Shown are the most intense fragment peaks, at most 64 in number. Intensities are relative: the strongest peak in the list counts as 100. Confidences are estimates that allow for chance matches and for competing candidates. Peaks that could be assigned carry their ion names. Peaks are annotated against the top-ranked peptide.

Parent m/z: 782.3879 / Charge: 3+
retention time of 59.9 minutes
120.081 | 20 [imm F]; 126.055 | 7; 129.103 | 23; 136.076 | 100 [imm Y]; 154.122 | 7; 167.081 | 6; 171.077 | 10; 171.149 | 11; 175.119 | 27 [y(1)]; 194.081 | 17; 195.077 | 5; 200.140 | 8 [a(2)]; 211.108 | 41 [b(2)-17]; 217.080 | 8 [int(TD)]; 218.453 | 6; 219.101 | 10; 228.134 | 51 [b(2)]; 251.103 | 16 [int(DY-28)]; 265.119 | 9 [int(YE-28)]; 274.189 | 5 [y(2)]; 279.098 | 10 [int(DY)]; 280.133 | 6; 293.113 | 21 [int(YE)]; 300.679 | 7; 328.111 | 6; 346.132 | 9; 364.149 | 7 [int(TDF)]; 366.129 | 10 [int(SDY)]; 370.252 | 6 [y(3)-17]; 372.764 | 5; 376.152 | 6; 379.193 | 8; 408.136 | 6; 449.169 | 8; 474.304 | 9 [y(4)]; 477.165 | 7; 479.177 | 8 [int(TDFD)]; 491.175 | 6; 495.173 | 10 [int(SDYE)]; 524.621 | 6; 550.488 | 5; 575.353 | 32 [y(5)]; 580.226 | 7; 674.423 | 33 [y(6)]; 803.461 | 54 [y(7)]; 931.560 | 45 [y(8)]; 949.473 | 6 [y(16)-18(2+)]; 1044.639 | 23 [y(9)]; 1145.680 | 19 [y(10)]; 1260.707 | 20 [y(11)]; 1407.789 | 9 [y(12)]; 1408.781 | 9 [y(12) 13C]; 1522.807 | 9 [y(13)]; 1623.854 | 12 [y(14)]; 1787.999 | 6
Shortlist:
* VQSDYETDFDTLKEVTSLVR | 0.99
Modifications: none
Molecular formula: C102H161N25O38
Mass error: -0.7 ppm
Measured neutral mass: 2344.142 Da
Stretches of unproven order: V1-Q2, S3-E6, S17-L18

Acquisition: Conditions of this sample: material: conidial surface peptides (trypsin shaving); medium: potato dextrose agar. Proteins were subjected to digestion with trypsin. Data acquired on Q Exactive HF.